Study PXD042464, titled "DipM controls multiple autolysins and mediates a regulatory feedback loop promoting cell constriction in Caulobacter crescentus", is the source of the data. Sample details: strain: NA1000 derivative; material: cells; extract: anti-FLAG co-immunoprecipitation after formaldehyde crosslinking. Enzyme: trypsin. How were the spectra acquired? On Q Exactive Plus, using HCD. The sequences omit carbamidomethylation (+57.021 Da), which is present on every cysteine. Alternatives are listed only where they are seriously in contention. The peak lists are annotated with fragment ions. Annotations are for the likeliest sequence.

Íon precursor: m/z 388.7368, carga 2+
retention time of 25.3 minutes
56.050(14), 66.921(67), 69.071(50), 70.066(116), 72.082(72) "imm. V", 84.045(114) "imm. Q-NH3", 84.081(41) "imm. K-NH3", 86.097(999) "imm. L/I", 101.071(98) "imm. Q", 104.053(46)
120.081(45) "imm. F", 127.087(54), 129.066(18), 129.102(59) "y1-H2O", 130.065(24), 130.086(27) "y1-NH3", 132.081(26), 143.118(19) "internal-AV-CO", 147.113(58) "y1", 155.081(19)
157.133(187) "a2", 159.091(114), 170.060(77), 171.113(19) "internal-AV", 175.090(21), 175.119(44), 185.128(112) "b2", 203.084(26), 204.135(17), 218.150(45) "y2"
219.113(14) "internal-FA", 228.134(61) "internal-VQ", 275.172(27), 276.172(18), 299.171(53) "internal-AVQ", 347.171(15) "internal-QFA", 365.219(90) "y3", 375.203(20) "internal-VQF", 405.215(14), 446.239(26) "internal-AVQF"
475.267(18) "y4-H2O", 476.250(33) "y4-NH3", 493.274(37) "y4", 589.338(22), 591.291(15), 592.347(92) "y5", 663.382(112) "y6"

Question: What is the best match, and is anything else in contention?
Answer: IAVQFAK - 0.99

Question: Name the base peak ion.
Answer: m/z 86.097 = imm. L/I; the immonium ion of leucine or isoleucine.

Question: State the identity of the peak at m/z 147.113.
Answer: Peak m/z 147.113 -> y1: the last residue (K), charge 1+.

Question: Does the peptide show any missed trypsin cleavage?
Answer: Zero missed sites.

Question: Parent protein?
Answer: Large ribosomal subunit protein uL10 (rplJ, B8GZW1), residues 92 to 98.